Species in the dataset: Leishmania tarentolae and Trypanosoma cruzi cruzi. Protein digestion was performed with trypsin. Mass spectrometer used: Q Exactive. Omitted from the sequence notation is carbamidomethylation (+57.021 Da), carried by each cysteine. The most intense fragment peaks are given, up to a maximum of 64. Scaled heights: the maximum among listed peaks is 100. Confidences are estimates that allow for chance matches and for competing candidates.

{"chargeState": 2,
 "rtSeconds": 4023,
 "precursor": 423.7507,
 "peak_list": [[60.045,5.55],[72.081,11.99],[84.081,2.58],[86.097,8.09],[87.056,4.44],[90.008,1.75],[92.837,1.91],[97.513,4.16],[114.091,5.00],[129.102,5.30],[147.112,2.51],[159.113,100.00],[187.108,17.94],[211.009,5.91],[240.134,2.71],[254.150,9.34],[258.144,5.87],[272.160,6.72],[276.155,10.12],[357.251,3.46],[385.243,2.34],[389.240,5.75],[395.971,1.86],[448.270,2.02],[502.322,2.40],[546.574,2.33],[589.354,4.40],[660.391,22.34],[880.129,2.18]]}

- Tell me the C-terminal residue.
  Lysine, written K.

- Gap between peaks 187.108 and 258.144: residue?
  The spacing comes out at 71.036. That corresponds to alanine (A), residue mass 71.037.

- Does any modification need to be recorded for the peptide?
  No modification to report.

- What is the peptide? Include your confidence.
  1. SVASLIEK	0.99

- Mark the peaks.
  {"159.113": "a2+", "660.391": "y6+", "187.108": "b2+", "72.081": "imm. V", "276.155": "y2+", "254.150": "ASL-H2O internal", "86.097": "imm. L/I", "272.160": "ASL internal", "258.144": "b3+", "389.240": "y3+", "60.045": "a1+", "129.102": "y1-H2O+", "589.354": "y5+", "240.134": "b3-H2O+", "84.081": "imm. K-NH3", "147.112": "y1+", "502.322": "y4+", "385.243": "ASLI internal"}

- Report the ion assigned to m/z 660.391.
  That's y6+ at m/z 660.391, in other words the last 6 residues (ASLIEK), charge 1+.